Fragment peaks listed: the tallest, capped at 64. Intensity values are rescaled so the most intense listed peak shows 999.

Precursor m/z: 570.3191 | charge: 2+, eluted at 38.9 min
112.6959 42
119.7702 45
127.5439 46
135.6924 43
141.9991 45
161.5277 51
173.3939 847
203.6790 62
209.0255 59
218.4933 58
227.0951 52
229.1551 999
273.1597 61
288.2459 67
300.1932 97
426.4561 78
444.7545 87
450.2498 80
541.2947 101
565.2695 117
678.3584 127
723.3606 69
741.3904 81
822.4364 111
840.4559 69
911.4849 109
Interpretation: ESLGGSPIVAPL [moderate]
Neutral mass: 1138.624 Da
Ion assignments:
112.6959 42 ?
119.7702 45 ?
127.5439 46 ?
135.6924 43 ?
141.9991 45 ?
161.5277 51 ?
173.3939 847 ?
203.6790 62 ?
209.0255 59 ?
218.4933 58 ?
227.0951 52 ?
229.1551 999 y2
273.1597 61 ?
288.2459 67 ?
300.1932 97 y3
426.4561 78 ?
444.7545 87 ?
450.2498 80 ?
541.2947 101 ?
565.2695 117 ?
678.3584 127 ?
723.3606 69 b8-H2O
741.3904 81 b8
822.4364 111 b9-H2O
840.4559 69 b9
911.4849 109 b10

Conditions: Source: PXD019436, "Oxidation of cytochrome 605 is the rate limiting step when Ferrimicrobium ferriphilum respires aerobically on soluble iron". The sample was prepared from Ferrimicrobium acidiphilum DSM 19497. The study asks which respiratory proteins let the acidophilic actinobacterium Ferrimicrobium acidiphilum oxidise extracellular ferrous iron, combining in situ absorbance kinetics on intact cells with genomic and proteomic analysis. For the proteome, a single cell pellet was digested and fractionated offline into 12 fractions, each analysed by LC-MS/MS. The sample was digested using trypsin. Instrument = Orbitrap Fusion; fragmentation = HCD.